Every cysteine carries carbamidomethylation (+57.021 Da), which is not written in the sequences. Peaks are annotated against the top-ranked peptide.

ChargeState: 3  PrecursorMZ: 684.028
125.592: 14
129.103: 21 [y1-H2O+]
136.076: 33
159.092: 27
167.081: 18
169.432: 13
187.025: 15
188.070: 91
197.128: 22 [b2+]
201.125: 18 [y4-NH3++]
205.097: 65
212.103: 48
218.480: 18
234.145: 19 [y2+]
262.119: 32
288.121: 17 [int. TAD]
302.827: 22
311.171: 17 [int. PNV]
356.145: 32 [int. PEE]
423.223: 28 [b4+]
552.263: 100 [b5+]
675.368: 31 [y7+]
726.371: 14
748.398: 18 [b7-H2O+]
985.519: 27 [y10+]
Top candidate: (+26)-LGPEEITADIPNVGEAALSK [0.40]; or other [0.60]

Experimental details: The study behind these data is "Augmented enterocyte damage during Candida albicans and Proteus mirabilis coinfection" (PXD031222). Organisms in this study: Candida albicans and Proteus mirabilis HI4320. Experimental condition: strain: HI4320; medium: KBM cell culture medium; treatment: none (unconditioned medium); time: 5 h. The proteins were cleaved with trypsin. Instrument for these spectra: Q Exactive HF.